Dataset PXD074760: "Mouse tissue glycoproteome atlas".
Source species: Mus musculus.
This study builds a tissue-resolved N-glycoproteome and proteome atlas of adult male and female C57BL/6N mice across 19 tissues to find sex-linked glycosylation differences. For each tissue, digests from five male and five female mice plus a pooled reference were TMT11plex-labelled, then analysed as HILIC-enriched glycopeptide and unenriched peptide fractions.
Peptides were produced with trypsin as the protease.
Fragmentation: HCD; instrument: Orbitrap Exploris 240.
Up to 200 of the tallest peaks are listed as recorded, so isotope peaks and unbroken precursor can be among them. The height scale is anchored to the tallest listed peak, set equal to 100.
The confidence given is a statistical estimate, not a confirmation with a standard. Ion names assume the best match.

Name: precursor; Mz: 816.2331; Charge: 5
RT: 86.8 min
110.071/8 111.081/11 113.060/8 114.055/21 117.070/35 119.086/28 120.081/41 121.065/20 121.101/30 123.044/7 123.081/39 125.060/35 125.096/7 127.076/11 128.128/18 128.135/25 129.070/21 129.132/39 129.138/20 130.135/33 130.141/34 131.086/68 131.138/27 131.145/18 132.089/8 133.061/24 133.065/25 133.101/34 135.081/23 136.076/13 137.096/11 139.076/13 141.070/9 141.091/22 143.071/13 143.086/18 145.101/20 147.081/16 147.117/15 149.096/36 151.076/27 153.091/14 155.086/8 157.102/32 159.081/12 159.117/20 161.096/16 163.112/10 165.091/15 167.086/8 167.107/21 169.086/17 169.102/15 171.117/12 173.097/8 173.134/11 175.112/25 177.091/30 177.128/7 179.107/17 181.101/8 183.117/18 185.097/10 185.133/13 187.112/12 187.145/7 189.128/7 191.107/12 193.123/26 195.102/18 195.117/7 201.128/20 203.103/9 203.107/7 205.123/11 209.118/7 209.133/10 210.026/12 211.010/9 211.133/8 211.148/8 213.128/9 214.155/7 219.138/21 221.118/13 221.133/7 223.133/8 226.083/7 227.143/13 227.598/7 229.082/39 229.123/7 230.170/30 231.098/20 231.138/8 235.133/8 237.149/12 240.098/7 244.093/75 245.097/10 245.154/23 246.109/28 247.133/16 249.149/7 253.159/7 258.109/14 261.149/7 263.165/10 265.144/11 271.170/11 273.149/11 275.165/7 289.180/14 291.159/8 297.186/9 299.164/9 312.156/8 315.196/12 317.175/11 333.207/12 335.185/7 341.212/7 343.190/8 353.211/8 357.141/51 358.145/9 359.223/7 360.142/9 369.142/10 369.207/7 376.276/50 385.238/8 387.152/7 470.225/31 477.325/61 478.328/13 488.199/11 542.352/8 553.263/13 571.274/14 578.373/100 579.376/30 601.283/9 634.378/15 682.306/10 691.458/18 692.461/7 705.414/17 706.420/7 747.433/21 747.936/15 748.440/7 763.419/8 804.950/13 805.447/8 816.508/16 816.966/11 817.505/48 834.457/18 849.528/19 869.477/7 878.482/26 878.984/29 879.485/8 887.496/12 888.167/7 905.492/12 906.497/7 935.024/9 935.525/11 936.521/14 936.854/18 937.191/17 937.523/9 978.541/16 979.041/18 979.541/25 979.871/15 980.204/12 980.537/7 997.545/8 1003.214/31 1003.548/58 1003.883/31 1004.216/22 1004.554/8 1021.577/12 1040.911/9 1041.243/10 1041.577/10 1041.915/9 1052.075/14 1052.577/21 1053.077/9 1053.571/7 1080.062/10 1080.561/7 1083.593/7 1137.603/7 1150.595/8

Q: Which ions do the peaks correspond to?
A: y1 at 376.276, y2 at 477.325, y3 at 578.373, y4 at 691.458, y6 at 849.528, y8 at 1021.577, y10 2+ at 747.433, y11 2+ at 804.950, y12 2+ at 878.482, y13 2+ at 935.024, y14 2+ at 978.541, y15 2+ at 1052.075, y18 3+ at 887.496, y19 3+ at 936.521, y20 3+ at 979.541, y21 3+ at 1003.214, y22 3+ at 1040.911, y23 3+ at 1083.593, b1 at 114.055, b2 at 229.082, b3 at 357.141, b4 at 470.225, b5 at 571.274, y12-H2O 2+ at 869.477, b5-H2O at 553.263, b6-H2O at 682.306, internal-TEE at 360.142, internal-EEQ-H2O at 369.142, internal-EEQ at 387.152, internal-TEEQ at 488.199, internal-EFK(tmt) at 634.378, internal-AEFK(tmt) at 705.414, internal-EFK(tmt)E at 763.419, imm F at 120.081, tag ion at 230.170, reporter at 128.128, reporter at 128.135, reporter at 129.132, reporter at 129.138, reporter at 130.135, reporter at 130.141, reporter at 131.138, reporter at 131.145, b3 iso1 at 358.145, y2 iso1 at 478.328, y3 iso1 at 579.376, y4 iso1 at 692.461, internal-AEFK(tmt) iso1 at 706.420, y10 2+ iso1 at 747.936, y10 2+ iso2 at 748.440, y11 2+ iso1 at 805.447, y12 2+ iso1 at 878.984, y12 2+ iso2 at 879.485, y13 2+ iso1 at 935.525, y19 3+ iso1 at 936.854, y19 3+ iso2 at 937.191, y19 3+ iso3 at 937.523, y14 2+ iso1 at 979.041, y20 3+ iso1 at 979.871, y20 3+ iso2 at 980.204, y20 3+ iso3 at 980.537, y21 3+ iso1 at 1003.548, y21 3+ iso2 at 1003.883, y21 3+ iso3 at 1004.216, y22 3+ iso1 at 1041.243, y22 3+ iso2 at 1041.577, y22 3+ iso3 at 1041.915, y15 2+ iso1 at 1052.577, y15 2+ iso2 at 1053.077, y15 2+ iso3 at 1053.571

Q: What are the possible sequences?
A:
  (ac)-ADQLTEEQIAEFK(tmt)EAFSLFDK(tmt)DGDGTITTK(tmt)	99%

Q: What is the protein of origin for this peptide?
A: Calmodulin-1 (Calm1, P0DP26), residues 2 to 31 (other genes whose proteins hold it: 1).

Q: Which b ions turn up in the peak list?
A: b1, b2, b3, b4 and b5.